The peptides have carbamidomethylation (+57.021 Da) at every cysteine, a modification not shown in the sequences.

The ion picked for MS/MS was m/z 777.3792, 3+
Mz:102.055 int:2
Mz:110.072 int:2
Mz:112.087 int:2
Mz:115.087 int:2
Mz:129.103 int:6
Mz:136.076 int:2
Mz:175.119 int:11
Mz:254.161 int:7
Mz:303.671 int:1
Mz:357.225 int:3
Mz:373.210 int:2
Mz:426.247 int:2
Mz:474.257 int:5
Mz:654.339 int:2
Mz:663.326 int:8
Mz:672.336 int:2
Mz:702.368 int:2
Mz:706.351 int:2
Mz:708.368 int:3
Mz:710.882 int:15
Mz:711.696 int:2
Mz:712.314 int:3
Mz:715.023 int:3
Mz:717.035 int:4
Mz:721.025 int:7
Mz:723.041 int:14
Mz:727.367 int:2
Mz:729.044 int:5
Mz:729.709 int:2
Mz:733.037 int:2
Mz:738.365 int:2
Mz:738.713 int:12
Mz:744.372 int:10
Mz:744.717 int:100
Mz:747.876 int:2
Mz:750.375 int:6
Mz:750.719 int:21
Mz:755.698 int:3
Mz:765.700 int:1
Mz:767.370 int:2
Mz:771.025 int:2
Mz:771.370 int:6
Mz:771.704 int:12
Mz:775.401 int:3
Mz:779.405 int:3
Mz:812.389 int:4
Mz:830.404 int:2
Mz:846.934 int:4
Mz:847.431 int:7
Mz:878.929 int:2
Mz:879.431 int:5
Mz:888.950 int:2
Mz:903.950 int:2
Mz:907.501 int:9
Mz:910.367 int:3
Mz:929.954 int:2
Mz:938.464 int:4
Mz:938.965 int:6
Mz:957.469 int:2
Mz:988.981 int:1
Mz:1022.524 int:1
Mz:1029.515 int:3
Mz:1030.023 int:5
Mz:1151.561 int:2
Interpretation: VTRS(+79.97)QEELREDKAYQLER, probability 98%
Formula: C94H157N30O37P; Monoisotopic mass: 2329.1064 Da; Precursor error: +4.0 ppm; Bonds covered: 11 of 17; Source protein: Afadin (AFDN, P55196); Protein positions: 1272-1289; Taxon: Homo sapiens
Marked peaks: 175.119 [y1], 708.368 [y5], 779.405 [y6], 907.501 [y7], 1022.524 [y8], 1151.561 [y9], 654.339 [y10++], 710.882 [y11++], 775.401 [y12++], 903.950 [y14++], 357.225 [b3], 910.367 [b7], 712.314 [b11++], 702.368 [y11-NH3++], 938.464 [y15-H3PO4++], 426.247 [b4-H3PO4], 812.389 [b7-H3PO4], 663.326 [b11-H3PO4++], 727.367 [b12-H3PO4++], 1029.515 [b17-H3PO4++], 744.717 [precursor-H3PO4+++], 771.370 [precursor-H2O+++], 771.704 [precursor-NH3+++], 102.055 [immonium E], 112.087 [immonium R-NH3], 136.076 [immonium Y], 938.965 [y15-H3PO4++ isotope], 1030.023 [b17-H3PO4++ isotope]

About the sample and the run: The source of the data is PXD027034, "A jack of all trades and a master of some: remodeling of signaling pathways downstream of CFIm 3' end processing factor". Biological source: Homo sapiens. Urea lysis, reduction and alkylation, Lys-C/trypsin digestion, C18 desalting, TMT 6-plex labelling, IMAC phosphopeptide enrichment; nano-LC C18 90 min gradient, Q Exactive HF, top-10 data-dependent acquisition. Sample details: material: cultured cells (cell line). Run on Q Exactive HF.